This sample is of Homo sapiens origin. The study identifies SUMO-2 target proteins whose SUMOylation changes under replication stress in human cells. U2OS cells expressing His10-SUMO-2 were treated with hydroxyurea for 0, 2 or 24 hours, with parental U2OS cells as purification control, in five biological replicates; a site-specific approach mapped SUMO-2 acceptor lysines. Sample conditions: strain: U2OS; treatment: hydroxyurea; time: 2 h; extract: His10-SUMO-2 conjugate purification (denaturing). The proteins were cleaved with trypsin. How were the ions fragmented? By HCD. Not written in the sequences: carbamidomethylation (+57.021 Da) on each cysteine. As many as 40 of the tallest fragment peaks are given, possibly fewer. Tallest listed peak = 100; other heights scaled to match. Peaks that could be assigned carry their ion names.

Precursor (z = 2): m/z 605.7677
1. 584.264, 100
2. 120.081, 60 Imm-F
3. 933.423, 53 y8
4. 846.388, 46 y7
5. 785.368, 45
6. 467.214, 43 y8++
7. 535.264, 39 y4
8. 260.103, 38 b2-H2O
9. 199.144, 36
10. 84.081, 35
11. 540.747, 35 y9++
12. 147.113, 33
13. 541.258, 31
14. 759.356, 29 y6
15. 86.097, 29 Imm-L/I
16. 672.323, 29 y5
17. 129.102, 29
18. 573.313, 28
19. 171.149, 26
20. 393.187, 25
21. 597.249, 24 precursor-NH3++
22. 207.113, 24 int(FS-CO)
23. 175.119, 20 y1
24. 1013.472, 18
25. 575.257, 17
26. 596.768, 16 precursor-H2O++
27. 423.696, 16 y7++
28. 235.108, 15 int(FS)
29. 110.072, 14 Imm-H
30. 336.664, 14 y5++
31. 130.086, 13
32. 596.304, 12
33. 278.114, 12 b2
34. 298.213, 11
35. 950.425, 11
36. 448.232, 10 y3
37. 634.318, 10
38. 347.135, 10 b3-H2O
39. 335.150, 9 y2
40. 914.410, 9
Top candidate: (+43.01)-SFSSSHSLCR [99%]
Modifications: carbamylation on the N-terminus
Elemental formula: C48H75N17O18S
Theoretical neutral mass: 1209.5197 Da
Precursor error: +1.0 ppm
Explained intensity: 54%
Bonds covered: 9 of 9
Protein match: Zinc finger protein 532 (ZNF532, Q9HCE3)
Protein positions: 1063-1072
Measured neutral mass: 1209.521 Da
Residues whose order the peaks leave open: none